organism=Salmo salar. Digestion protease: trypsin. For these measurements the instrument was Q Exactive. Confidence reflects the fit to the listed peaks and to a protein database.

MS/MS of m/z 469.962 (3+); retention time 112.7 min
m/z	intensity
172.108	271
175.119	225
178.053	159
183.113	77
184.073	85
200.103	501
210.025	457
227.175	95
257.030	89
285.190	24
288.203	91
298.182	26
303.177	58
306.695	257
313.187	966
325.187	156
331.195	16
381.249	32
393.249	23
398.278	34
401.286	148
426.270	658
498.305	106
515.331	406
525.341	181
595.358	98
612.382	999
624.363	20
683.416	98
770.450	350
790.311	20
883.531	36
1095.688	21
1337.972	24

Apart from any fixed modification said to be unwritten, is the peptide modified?
No.

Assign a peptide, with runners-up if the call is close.
GAALLVLSAPNLLR
Match confidence: confident
Next best: -

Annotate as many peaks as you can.
172.108 (a3+); 175.119 (y1+); 200.103 (b3+); 227.175 (internal LL); 285.190 (a4+); 288.203 (y2+); 298.182 (y5-NH3++); 306.695 (y5++); 313.187 (b4+); 325.187 (internal PNL); 398.278 (a5+); 401.286 (y3+); 426.270 (b5+); 498.305 (y4-NH3+); 515.331 (y4+); 525.341 (b6+); 595.358 (y5-NH3+); 612.382 (y5+); 683.416 (y6+); 770.450 (y7+); 883.531 (y8+); 1095.688 (y10+)

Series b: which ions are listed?
b3, b4, b5 and b6.

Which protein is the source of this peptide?
Complement C3 (LOC106595495, A0A1S3QRL5), residues 24 to 37 (other genes whose proteins hold it: 3).

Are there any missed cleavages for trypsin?
No missed cleavages.

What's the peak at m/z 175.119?
The peak at m/z 175.119 is the ion y1+, which here means the last residue (R), charge 1+.